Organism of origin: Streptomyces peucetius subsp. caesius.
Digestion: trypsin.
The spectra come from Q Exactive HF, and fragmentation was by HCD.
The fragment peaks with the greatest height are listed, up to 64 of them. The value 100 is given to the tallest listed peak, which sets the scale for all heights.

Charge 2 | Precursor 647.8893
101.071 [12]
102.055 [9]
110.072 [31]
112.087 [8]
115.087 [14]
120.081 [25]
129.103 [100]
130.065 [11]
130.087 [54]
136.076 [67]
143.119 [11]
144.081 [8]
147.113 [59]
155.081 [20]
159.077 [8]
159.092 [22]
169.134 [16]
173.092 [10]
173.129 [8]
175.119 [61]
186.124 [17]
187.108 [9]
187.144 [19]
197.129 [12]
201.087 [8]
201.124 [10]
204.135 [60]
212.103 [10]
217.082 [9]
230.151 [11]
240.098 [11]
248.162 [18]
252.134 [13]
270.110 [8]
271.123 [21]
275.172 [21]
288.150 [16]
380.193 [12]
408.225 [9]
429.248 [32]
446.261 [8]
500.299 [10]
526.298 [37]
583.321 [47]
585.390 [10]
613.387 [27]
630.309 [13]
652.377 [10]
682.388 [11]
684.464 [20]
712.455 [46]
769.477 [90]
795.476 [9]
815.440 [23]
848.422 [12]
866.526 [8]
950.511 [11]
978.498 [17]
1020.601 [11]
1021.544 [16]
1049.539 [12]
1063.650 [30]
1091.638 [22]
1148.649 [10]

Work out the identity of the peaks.
129.10 (y1-H2O), 769.48 (b7), 204.14 (y2), 147.11 (y1), 130.09 (y1-NH3), 583.32 (y7), 712.46 (b6), 526.30 (y6), 429.25 (y5), 1063.65 (a11), 613.39 (b5), 1091.64 (b11), 275.17 (y3), 271.12 (b2-NH3), 155.08 (int(GP)), 684.46 (a6), 186.12 (y2-H2O), 288.15 (b2), 252.13 (int(GPP)), 380.19 (int(PPGAG)), 1020.60 (b10), 682.39 (y8), 500.30 (b4), 585.39 (a5), 1148.65 (b12), 187.11 (y2-NH3), 795.48 (y9), 866.53 (b8), 112.09 (imm. R-NH3)

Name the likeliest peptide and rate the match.
- MRIVLVGPPGAGK, 0.99

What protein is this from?
Adenylate kinase (adk, A0ABY6IA72), residues 1 to 13.